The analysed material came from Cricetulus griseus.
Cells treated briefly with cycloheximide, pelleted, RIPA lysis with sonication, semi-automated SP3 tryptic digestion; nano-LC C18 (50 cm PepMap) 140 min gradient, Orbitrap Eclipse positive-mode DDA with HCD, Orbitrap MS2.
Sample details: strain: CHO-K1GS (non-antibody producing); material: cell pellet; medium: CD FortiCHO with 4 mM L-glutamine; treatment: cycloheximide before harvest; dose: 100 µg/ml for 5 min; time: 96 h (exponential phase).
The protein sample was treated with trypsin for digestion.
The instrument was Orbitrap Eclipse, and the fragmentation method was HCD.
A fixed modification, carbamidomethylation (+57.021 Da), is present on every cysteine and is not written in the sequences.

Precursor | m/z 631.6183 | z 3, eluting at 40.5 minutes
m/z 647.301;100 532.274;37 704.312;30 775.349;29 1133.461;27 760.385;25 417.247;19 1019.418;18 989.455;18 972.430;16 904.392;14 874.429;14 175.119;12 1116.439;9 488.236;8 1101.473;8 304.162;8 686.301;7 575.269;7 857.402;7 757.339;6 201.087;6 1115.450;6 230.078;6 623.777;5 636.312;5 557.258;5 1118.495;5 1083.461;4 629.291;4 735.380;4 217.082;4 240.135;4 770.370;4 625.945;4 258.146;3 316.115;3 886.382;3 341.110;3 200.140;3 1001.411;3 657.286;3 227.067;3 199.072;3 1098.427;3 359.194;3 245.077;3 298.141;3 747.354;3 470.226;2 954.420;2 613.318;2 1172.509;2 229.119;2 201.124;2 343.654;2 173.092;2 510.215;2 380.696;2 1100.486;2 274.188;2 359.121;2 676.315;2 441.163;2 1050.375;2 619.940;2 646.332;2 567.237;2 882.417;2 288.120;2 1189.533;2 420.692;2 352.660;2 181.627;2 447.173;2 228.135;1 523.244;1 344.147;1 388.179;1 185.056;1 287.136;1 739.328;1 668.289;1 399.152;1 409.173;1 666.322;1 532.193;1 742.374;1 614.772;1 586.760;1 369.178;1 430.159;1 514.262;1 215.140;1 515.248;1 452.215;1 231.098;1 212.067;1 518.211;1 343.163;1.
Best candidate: KETESEAEDNLDDLER (prob. 99%)
Chemical formula: C75H121N21O36
Backbone bonds with an ion: 14 of 15
Stretches of unproven order: K1-E2
Fragment ions: 647.301 = y5; 532.274 = y4; 704.312 = b6; 775.349 = b7; 1133.461 = b10; 760.385 = y6; 417.247 = y3; 1019.418 = b9; 989.455 = y8; 972.430 = y8-NH3; 904.392 = b8; 874.429 = y7; 175.119 = y1; 1116.439 = b10-NH3; 488.236 = b4; 1101.473 = y9-NH3; 304.162 = y2; 686.301 = b6-H2O; 575.269 = b5; 857.402 = y7-NH3; 757.339 = b7-H2O; 201.087 = int(EA); 1115.450 = b10-H2O; 230.078 = int(DN); 623.777 = b11^2; 557.258 = b5-H2O; 1118.495 = y9; 629.291 = y5-H2O; 217.082 = int(ES); 240.135 = b2-H2O; 625.945 = prec-NH3^3; 258.146 = b2; 316.115 = int(AED); 886.382 = b8-H2O; 341.110 = int(EDN-H2O); 200.140 = int(NL-CO); 1001.411 = b9-H2O; 227.067 = int(ED-H2O); 199.072 = int(ES-H2O); 359.194 = b3; 245.077 = int(ED); 747.354 = a7; 470.226 = b4-H2O; 1172.509 = y10-NH3; 229.119 = int(LD); 201.124 = int(LD-CO); 343.654 = b6-H2O^2; 173.092 = int(EA-CO); 510.215 = b9^2; 380.696 = y6^2; 1100.486 = y9-H2O; 359.121 = int(EDN); 676.315 = a6; 567.237 = b10^2; 288.120 = int(SEA); 1189.533 = y10; 352.660 = b6^2; 447.173 = int(ETES); 228.135 = int(NL); 344.147 = b6-NH3^2; 388.179 = b7^2; 287.136 = y2-NH3; 742.374 = y6-H2O; 614.772 = b11-H2O^2; 586.760 = y10-NH3^2; 430.159 = int(AEDN); 514.262 = y4-H2O; 515.248 = y4-NH3; 231.098 = int(ET); 343.163 = int(DNL)